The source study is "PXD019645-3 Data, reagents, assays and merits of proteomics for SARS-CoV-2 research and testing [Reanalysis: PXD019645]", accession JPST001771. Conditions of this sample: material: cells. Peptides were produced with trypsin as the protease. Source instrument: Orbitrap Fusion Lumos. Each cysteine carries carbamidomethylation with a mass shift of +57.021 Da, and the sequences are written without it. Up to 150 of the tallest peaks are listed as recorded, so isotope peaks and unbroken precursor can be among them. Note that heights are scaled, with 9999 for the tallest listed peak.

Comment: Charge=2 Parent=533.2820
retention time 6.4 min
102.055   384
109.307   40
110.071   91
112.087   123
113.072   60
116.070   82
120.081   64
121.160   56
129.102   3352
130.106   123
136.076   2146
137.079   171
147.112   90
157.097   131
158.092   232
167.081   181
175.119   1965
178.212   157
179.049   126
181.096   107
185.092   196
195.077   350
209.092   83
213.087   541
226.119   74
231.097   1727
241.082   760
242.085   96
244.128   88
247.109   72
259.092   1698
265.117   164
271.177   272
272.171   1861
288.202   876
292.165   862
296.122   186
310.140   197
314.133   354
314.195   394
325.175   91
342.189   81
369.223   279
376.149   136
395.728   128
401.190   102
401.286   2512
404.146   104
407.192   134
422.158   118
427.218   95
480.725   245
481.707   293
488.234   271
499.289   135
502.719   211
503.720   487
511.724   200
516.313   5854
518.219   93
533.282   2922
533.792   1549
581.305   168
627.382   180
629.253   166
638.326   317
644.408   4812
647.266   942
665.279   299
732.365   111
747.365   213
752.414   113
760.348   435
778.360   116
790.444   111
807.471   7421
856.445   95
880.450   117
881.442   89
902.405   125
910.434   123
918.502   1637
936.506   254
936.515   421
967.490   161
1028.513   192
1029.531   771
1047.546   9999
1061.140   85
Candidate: EEYKDILR (prob. 99%)
Mods: none
Monoisotopic mass: 1064.5502 Da
Precursor error: -0.7 ppm
Intensity explained: 61%
Bond coverage: 7 of 7
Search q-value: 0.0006
Fragment ions: a1 = 102.06; imm R-NH3 = 112.09; imm Y = 136.08; imm Y isotope = 137.08; y1-NH3 = 158.09; y1 = 175.12; a2 = 231.10; b2-H2O = 241.08; b2-H2O isotope = 242.09; internal KD = 244.13; b2 = 259.09; y2-NH3 = 271.18; y2 = 288.20; internal YK = 292.17; y5-NH3++ = 314.20; y6-NH3++ = 395.73; y3 = 401.29; b3-H2O = 404.15; internal YKD = 407.19; b3 = 422.16; y4-NH3 = 499.29; y4 = 516.31; parent++ = 533.28; y5-NH3 = 627.38; y5 = 644.41; b5-H2O = 647.27; b5 = 665.28; b6-H2O = 760.35; b6 = 778.36; y6-NH3 = 790.44; y6 = 807.47; y7-H2O = 918.50; y7 = 936.52